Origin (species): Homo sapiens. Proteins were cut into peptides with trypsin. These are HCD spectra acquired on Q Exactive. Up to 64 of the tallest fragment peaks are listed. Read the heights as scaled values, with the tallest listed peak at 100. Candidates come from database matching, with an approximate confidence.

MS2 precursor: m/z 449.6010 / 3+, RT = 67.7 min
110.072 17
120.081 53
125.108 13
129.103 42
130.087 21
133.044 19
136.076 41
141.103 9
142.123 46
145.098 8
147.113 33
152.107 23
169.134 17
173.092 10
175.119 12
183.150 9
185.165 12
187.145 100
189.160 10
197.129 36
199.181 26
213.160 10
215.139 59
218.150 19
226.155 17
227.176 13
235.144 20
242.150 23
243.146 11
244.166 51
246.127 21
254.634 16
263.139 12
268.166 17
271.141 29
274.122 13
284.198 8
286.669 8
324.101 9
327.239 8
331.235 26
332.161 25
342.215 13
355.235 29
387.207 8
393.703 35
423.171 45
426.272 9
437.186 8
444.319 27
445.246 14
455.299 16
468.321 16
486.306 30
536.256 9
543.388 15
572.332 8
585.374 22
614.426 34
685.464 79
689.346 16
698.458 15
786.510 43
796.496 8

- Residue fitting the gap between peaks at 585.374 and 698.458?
  With a residue mass of 113.084, leucine or isoleucine (L/I) matches the gap of 113.084.

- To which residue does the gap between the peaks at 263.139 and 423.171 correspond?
  Gap 160.032: cysteine (C) with carbamidomethylation, residue mass 160.031.

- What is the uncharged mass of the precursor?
  1345.781 Da, which is the difference m/z − 1.00728 multiplied by 3.

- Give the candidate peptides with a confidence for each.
  VYC(+57.02)IILVK(+114.04)PK [confident]

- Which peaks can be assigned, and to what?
  y1 at 147.113, y2 at 244.166, y3 at 486.306, y4 at 585.374, y5 at 698.458, b2 at 263.139, b3 at 423.171, b4 at 536.256, y1-H2O at 129.103, y1-NH3 at 130.087, y2-H2O at 226.155, a2 at 235.144, internal C(+57.02)II at 387.207, internal YC(+57.02)I at 437.186, internal LVK(+114.04) at 455.299, imm C(cam) at 133.044, imm Y at 136.076
Apparently also in the isolation window: LTAAVLLAK, charge 2, m/z 450.30; its peaks: b2 at 215.139, y2 at 218.150, y3 at 331.235, y4 at 444.319, y5 at 543.388, y6 at 614.426, y7 at 685.464, y8 at 786.510